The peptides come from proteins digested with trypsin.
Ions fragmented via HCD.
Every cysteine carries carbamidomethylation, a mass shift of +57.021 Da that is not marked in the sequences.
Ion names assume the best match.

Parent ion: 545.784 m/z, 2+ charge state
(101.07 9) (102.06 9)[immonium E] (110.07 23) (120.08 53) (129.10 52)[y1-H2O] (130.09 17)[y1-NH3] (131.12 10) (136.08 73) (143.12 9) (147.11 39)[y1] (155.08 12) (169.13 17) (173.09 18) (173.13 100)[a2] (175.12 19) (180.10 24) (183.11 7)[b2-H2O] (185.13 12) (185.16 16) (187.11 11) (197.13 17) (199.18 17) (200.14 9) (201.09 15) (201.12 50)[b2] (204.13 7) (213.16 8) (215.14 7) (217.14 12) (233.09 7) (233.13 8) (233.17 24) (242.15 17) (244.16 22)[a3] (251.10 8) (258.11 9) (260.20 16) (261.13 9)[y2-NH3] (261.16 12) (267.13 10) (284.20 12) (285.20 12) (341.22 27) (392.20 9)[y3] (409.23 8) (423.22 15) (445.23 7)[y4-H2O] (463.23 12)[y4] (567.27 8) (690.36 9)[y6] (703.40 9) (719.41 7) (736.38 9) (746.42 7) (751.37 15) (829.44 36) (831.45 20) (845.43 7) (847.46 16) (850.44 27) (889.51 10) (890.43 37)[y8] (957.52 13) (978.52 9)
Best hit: SIAENLANMK
Estimated confidence: 99%
Close rivals: -
Mods: none | Elemental formula: C45H79N13O16S | Bonds covered: 5 of 9 | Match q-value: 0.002 | Residues the ladder does not order: S1-I2, A3-E4, N5-L6, N8-M9